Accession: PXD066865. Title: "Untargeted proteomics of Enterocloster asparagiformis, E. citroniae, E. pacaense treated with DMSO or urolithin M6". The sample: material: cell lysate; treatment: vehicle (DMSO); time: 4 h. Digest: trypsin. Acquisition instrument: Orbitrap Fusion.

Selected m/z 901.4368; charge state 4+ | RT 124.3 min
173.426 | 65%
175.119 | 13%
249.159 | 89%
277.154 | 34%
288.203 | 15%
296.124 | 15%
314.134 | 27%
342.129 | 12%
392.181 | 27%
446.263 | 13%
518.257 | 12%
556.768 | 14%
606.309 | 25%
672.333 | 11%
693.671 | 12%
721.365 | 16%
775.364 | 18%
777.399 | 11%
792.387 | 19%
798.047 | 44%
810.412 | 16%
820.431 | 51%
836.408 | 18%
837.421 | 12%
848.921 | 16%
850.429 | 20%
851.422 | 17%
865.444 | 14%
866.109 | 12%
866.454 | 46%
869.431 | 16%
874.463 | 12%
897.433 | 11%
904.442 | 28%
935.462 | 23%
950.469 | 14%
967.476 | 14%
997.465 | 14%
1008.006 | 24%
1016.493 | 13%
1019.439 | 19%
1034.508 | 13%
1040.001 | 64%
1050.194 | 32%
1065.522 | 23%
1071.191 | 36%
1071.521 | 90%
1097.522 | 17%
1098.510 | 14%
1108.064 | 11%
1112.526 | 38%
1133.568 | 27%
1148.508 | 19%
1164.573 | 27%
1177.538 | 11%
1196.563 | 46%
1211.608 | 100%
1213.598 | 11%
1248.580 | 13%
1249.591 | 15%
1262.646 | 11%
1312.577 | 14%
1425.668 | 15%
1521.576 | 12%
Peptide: YLDPPLHEFVPTDPEDIKALAEDM(+15.99)GM(+15.99)TVEAVK
Certainty: strong, 90%
Other contenders: none
Mods: oxidation on M24 and oxidation on M26
Elemental formula: C160H248N36O54S2
Theoretical neutral mass: 3601.7208 Da
Error: -0.8 ppm
Explained intensity: 58%
Backbone bonds with an ion: 12 of 31
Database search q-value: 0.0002
Order not shown by the fragments: Y1-L2, P4-F9, P11-T12, P14-D16, I17-A19, A21-D23, G25-V28, E29-K32
Ions assigned: a2 249.159, b2 277.154, int(PTD-18) 296.124, int(PTD) 314.134, int(DPE) 342.129, b3 392.181, y4 446.263, b9^2+ 556.768, b10^2+ 606.309, y19^3+ 693.671, int(PPLHEF) 721.365, y22^3+ 798.047, y8 850.429, y16^2+ 869.431, y9 997.465, y19-64^2+ 1008.006, y19^2+ 1040.001, y20-64^2+ 1065.522, y29^3+ 1071.191, y29^3+ isotope 1071.521, y20^2+ 1097.522, b9 1112.526, y22-64^2+ 1164.573, y11-64 1177.538, y22^2+ 1196.563, b10 1211.608, y12-64 1248.580, y12-64 isotope 1249.591, y12 1312.577, y13 1425.668